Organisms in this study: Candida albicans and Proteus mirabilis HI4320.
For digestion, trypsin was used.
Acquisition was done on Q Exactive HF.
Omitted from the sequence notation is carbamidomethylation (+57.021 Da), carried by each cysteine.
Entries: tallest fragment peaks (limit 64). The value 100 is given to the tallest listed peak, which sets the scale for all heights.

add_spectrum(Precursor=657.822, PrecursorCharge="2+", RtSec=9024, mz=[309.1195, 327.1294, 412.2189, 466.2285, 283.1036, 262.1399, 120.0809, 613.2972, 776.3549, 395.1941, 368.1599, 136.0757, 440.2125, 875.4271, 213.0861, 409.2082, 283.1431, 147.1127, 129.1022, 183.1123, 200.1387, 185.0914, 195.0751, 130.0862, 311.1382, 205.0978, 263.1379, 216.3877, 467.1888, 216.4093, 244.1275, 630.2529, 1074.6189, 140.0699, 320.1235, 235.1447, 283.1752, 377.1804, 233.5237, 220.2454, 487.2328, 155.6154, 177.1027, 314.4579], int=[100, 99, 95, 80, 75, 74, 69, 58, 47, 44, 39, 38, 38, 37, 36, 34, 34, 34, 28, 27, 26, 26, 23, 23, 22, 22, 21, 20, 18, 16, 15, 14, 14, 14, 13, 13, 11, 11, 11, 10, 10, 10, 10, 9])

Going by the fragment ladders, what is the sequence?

A neutral mass of 1313.629 Da follows from the precursor at m/z 657.822 with charge 2+.

y-ion series, C-terminus onward, starting at 19.018 (water plus a proton):
y1 147.1127: +128.0949 = K
y2 262.1399: +115.0272 = D
y3 409.2082: +147.0683 = F
y4 466.2285: +57.0203 = G
y5 613.2972: +147.0687 = F
y6 776.3549: +163.0577 = Y
y7 875.4271: +99.0722 = V
Gap from the last y ion to MH+: 439.21 = an unread stretch

Series: b; read from: N-terminus; start: a proton (1.007):
b2 213.0861: +212.0788 = a gap, perhaps D + P
b3 327.1294: +114.0433 = N
b4 440.2125: +113.0831 = L/I

Together the steps give {212.0788}NLVYFGFDK, with each open stretch written as its mass. Read L as L or I.

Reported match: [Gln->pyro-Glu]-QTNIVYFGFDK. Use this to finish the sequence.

212.0788 Da is [Gln->pyro-Glu]-QT, whose residues add up to 212.080.
The peptide's calculated mass is 1313.629 Da.

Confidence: almost certain, 99%
Fragment annotation: {"309.1195": "b3-H2O", "327.1294": "b3", "412.2189": "a4", "466.2285": "y4", "262.1399": "y2", "120.0809": "Imm-F", "613.2972": "y5", "776.3549": "y6", "368.1599": "int YFG", "136.0757": "Imm-Y", "440.2125": "b4", "875.4271": "y7", "213.0861": "b2", "409.2082": "y3", "283.1431": "int YF-CO", "147.1127": "y1", "129.1022": "y1-H2O", "185.0914": "a2", "195.0751": "b2-H2O", "130.0862": "y1-NH3", "311.1382": "int YF", "205.0978": "int FG", "263.1379": "int VY", "467.1888": "int FGFD", "244.1275": "y2-H2O", "320.1235": "int GFD", "235.1447": "int VY-CO", "177.1027": "int FG-CO"}